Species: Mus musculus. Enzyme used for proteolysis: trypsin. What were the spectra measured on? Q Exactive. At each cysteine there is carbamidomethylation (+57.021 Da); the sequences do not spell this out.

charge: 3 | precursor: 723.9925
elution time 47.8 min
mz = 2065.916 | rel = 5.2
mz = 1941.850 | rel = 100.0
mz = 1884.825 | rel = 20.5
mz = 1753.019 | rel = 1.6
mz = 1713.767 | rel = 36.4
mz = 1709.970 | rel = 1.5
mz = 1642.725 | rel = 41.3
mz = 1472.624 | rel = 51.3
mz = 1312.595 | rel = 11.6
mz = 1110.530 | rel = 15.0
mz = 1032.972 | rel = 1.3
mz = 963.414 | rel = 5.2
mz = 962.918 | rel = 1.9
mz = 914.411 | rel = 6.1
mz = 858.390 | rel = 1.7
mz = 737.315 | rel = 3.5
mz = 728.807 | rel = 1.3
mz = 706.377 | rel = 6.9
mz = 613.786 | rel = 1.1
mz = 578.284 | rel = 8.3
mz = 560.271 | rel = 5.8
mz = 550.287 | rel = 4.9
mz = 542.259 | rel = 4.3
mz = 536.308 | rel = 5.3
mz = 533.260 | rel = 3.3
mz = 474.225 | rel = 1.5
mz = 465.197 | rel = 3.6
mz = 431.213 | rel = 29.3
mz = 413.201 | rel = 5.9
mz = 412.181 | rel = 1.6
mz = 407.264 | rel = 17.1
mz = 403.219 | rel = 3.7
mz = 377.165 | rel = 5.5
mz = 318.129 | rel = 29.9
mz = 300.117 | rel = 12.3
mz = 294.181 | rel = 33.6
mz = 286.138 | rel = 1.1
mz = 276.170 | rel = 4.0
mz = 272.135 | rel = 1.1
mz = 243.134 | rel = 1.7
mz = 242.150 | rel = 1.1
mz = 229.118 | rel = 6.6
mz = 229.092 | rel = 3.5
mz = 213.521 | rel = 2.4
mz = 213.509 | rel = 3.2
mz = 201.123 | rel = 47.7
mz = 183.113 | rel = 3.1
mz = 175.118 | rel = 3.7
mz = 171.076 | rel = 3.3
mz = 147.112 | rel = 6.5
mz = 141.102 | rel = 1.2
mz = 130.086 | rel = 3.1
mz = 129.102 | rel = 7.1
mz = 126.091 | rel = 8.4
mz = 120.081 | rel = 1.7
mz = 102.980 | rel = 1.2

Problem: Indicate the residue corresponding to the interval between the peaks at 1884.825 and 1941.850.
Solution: They sit 57.025 apart, and that matches glycine (G) (residue mass 57.021).

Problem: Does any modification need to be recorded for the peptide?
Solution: Yes (acetylation on K7).

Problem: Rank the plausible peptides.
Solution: DLGGNAK[Acetyl]CSDFTEEICRR
Probability: 99%

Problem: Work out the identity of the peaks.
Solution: 120.081 -> imm. F | 126.091 -> imm. K(ac)-NH3 | 175.118 -> y1+ | 201.123 -> a2+ | 229.092 -> internal-GGN | 229.118 -> b2+ | 242.150 -> internal-AK[Acetyl] | 243.134 -> internal-EI | 286.138 -> b3+ | 474.225 -> y3-NH3+ | 914.411 -> y14++ | 962.918 -> y16-NH3++ | 1110.530 -> y8+ | 1312.595 -> y10+ | 1472.624 -> y11+ | 1642.725 -> y12+ | 1713.767 -> y13+ | 1884.825 -> y15+ | 1941.850 -> y16+

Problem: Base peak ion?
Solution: You are looking at y16+ at m/z 1941.850, which corresponds to the last 16 residues (GGNAKCSDFTEEICRR), charge 1+.